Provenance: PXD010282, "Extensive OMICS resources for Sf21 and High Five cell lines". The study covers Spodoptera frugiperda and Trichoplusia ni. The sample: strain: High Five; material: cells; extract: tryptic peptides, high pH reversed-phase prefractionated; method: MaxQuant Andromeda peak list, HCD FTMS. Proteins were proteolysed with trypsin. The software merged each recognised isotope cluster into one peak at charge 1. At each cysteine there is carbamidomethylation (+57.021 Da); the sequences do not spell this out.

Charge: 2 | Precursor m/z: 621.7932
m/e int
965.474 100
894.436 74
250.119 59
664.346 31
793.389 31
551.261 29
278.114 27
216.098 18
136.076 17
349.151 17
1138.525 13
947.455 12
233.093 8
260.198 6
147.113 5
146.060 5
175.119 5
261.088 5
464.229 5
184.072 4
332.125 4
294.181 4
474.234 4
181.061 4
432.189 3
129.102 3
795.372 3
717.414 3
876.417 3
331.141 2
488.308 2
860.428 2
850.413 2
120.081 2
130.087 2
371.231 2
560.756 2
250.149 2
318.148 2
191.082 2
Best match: NYATEISASMR, 0.99
PTMs: none | Elemental formula: C51H83N15O19S | Error: +0.7 ppm | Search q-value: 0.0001 | Observed mass: 1241.572 Da | Residues the ladder does not order: N1-Y2, A8-M10
What each peak is: 965.47 is y9, 894.44 is y8, 250.12 is a2, 664.35 is y6, 793.39 is y7, 551.26 is y5, 278.11 is b2, 136.08 is imm. Y, 349.15 is b3, 947.46 is y9-H2O, 175.12 is y1, 261.09 is b2-NH3, 464.23 is y4, 332.13 is b3-NH3, 474.23 is y9-H2O++, 432.19 is b4-H2O, 876.42 is y8-H2O, 331.14 is b3-H2O